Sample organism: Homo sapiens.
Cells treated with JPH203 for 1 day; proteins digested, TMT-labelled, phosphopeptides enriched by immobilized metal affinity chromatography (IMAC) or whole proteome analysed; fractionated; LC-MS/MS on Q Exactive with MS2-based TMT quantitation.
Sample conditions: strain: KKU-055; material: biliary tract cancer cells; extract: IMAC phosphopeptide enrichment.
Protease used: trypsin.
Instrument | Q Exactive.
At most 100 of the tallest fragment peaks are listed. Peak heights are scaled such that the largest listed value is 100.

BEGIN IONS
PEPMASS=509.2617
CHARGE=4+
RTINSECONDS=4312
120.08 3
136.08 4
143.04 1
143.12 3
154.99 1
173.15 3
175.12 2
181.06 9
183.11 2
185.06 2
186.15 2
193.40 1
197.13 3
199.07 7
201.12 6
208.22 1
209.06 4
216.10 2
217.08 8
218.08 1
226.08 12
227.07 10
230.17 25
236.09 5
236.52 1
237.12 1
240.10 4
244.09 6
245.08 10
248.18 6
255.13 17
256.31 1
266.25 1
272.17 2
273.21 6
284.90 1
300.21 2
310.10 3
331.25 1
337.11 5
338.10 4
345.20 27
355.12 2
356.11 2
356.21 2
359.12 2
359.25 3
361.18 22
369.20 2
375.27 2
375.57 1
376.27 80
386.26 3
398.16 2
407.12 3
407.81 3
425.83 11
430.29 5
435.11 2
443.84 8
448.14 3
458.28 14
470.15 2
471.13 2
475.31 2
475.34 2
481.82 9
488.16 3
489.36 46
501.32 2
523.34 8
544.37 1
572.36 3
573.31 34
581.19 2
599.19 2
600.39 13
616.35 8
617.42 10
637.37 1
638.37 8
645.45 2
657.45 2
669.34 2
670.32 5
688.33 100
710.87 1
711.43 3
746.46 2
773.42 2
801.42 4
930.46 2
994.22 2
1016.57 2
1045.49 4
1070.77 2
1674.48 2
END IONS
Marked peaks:
376.27: y1 +K[+229.1629]
489.36: y2 +L
617.42: y3 +Q
746.46: y4 +E
345.20: b1 +[+229.1629]-D
458.28: b2 +L
573.31: b3 +D
688.33: b4 +D
801.42: b5 +I
930.46: b6 +E
1045.49: b7 +D
359.25: y1-NH3
600.39: y3-NH3
670.32: b4-H2O
430.29: a2
773.42: a5
216.10: int(EN-CO)
217.08: int(ED-CO)
226.08: int(EN-H2O)
227.07: int(ED-H2O)
244.09: int(EN)
245.08: int(ED)
359.12: int(DEN)
488.16: int(EDEN)
230.17: intact tag
Match: [+229.1629]-DLDDIEDENEQLK[+229.1629] - 99%
Modifications: a TMT 6/10/11-plex tag on the N-terminus and a TMT 6/10/11-plex tag on K13
Formula: C80[13C]8H142N18[15N]2O34
Mass error: -1.4 ppm
Matched intensity: 63%
Backbone bonds with an ion: 11 of 12
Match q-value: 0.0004
Protein match: PRKC apoptosis WT1 regulator protein (PAWR, Q96IZ0)
Organism: Homo sapiens
Observed mass: 2033.018 Da